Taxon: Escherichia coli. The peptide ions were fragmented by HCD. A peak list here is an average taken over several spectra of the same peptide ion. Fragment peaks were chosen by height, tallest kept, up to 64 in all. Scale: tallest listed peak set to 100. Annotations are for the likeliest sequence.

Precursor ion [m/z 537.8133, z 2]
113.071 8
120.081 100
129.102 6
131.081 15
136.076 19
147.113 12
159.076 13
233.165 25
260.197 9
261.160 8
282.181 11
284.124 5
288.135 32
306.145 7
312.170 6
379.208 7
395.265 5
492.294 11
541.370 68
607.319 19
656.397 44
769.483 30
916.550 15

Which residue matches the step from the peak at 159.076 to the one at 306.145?
Observed 147.069, residue mass 147.068, matched to phenylalanine (F).

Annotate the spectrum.
y1 147.113
y2 260.197
y5 541.370
y6 656.397
y7 769.483
y8 916.550
b2 159.076
b3 306.145
y1-H2O 129.102
b3-H2O 288.135
a2 131.081
int FL-CO 233.165
int FL 261.160
int PAL 282.181
int DPA 284.124
int PALI 395.265
immonium F 120.081

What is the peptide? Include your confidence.
GTFLDPALIK - 99%

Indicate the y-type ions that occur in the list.
y1, y2, y5, y6, y7 and y8.

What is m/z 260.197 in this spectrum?
Identity of m/z 260.197: y2 - the last 2 residues (IK), charge 1+.